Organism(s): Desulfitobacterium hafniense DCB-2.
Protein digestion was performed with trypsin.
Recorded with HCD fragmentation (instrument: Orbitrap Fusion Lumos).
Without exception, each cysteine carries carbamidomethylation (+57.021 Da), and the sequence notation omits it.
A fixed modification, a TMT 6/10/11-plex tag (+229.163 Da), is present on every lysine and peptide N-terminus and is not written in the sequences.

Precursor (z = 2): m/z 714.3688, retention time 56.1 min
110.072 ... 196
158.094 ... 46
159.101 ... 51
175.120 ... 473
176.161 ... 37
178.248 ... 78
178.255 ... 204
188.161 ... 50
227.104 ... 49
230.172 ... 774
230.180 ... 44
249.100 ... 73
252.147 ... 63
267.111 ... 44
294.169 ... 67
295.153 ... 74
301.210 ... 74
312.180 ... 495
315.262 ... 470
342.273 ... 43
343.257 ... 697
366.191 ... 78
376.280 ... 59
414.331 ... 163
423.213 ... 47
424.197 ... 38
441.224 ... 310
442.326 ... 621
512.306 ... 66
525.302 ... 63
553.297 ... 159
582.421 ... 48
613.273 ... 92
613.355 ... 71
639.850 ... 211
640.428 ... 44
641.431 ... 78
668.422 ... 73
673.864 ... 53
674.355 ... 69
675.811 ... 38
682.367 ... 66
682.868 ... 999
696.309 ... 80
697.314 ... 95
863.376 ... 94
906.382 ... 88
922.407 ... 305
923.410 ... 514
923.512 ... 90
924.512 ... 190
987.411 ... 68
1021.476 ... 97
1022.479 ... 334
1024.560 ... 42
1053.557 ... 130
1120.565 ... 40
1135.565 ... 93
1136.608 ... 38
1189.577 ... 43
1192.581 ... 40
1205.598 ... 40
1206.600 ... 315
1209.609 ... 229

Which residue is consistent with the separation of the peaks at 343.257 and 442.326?
A difference of 99.069 is observed; it matches valine (V), residue mass 99.068.

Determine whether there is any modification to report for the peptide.
Yes, report oxidation on M5.

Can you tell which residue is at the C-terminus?
Arginine [R].

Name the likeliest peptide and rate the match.
IVPEM(+15.99)GDEHR
Assignment confidence: 99%

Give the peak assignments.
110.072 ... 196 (Imm-H)
158.094 ... 46 (y1-NH3)
159.101 ... 51 (none)
175.120 ... 473 (y1)
176.161 ... 37 (none)
178.248 ... 78 (none)
178.255 ... 204 (none)
188.161 ... 50 (none)
227.104 ... 49 (none)
230.172 ... 774 (tag ion)
230.180 ... 44 (none)
249.100 ... 73 (none)
252.147 ... 63 (none)
267.111 ... 44 (none)
294.169 ... 67 (y2-H2O)
295.153 ... 74 (y2-NH3)
301.210 ... 74 (none)
312.180 ... 495 (y2)
315.262 ... 470 (a1)
342.273 ... 43 (none)
343.257 ... 697 (b1)
366.191 ... 78 (none)
376.280 ... 59 (none)
414.331 ... 163 (a2)
423.213 ... 47 (y3-H2O)
424.197 ... 38 (y3-NH3)
441.224 ... 310 (y3)
442.326 ... 621 (b2)
512.306 ... 66 (none)
525.302 ... 63 (none)
553.297 ... 159 (none)
582.421 ... 48 (none)
613.273 ... 92 (y5)
613.355 ... 71 (none)
639.850 ... 211 (none)
640.428 ... 44 (a4)
641.431 ... 78 (none)
668.422 ... 73 (b4)
673.864 ... 53 (none)
674.355 ... 69 (none)
675.811 ... 38 (none)
682.367 ... 66 (precursor-CH4SO²⁺)
682.868 ... 999 (none)
696.309 ... 80 (y6-CH4SO)
697.314 ... 95 (none)
863.376 ... 94 (none)
906.382 ... 88 (none)
922.407 ... 305 (y8-CH4SO)
923.410 ... 514 (none)
923.512 ... 90 (b7-CH4SO)
924.512 ... 190 (none)
987.411 ... 68 (none)
1021.476 ... 97 (y9-CH4SO)
1022.479 ... 334 (none)
1024.560 ... 42 (none)
1053.557 ... 130 (none)
1120.565 ... 40 (none)
1135.565 ... 93 (none)
1136.608 ... 38 (none)
1189.577 ... 43 (none)
1192.581 ... 40 (none)
1205.598 ... 40 (none)
1206.600 ... 315 (none)
1209.609 ... 229 (none)

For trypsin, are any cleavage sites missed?
Zero missed sites.

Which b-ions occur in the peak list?
b1, b2 and b4.